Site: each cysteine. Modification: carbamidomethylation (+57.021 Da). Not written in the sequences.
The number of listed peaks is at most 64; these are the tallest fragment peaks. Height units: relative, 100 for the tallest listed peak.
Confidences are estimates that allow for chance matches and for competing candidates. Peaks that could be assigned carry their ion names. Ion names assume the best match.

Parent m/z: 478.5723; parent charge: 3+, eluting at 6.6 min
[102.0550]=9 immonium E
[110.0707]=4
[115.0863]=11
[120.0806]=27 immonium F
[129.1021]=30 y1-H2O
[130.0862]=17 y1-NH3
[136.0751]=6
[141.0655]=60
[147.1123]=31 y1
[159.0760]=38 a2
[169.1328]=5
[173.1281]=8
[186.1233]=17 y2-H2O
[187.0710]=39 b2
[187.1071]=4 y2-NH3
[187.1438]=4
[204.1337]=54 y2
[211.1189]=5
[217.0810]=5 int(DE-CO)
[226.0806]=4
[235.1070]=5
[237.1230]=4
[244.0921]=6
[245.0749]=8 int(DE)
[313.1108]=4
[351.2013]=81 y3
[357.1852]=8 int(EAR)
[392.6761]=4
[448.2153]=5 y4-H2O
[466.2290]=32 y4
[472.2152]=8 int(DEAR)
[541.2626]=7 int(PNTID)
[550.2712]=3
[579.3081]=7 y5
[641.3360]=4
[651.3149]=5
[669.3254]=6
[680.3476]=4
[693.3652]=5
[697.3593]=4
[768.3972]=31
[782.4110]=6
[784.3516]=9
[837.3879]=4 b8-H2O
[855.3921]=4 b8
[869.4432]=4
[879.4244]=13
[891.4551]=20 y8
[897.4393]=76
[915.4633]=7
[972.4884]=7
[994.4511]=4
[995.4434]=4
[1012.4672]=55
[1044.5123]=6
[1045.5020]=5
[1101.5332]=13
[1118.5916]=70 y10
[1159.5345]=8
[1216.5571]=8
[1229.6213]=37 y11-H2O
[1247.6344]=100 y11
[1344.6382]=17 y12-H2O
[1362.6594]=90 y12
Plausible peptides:
* ADEARPNTIDFGK, probability 99%
Formula: C61H96N18O22; Bonds covered: 9 of 12

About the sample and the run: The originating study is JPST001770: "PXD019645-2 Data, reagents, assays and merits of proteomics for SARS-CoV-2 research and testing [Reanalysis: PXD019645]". Digestion of the proteins employed trypsin. MS instrument: Orbitrap Fusion Lumos.